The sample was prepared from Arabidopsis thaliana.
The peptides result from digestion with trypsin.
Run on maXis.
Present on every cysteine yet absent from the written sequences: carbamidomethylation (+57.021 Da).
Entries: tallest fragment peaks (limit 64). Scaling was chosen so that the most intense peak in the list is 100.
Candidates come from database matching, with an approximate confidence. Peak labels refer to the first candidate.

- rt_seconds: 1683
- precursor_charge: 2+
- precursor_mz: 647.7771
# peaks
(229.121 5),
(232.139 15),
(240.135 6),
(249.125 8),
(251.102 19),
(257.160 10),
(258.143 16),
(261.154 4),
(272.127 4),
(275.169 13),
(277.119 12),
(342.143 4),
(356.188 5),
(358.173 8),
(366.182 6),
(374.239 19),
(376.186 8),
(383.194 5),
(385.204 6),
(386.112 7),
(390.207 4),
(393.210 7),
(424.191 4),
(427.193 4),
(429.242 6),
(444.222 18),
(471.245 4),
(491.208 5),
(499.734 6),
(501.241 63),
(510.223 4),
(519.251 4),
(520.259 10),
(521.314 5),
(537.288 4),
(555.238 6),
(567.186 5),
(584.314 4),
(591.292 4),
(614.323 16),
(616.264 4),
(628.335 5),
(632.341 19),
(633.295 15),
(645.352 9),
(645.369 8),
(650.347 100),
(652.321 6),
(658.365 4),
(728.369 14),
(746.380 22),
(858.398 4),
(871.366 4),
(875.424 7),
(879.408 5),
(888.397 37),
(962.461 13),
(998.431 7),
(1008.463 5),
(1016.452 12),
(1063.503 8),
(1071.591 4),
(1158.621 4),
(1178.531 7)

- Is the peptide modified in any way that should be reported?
  No modifications to list.

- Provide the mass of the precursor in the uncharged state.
  It comes to 1293.540 Da, via (m/z − 1.00728) × 2.

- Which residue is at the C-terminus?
  R, arginine.

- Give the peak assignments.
  232.139,y2 +GR
444.222,y4 +PD
501.241,y5 +G
614.323,y6 +L
728.369,y7 +N
888.397,y8 +C
1016.452,y9 +Q
567.186,b4
427.193,y4-NH3
871.366,y8-NH3
998.431,y9-H2O
499.734,y9-H2O++
251.102,a2
383.194,internal LGPD

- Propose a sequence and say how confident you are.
  1. DYQCNLGPDGR (prob. 99%)
Looks chimeric with: LDTSELNESQR (2+), giving y3 390.207, y4 519.251, y5 633.295, y6 746.380, y7 875.424, y9 1063.503, y10 1178.531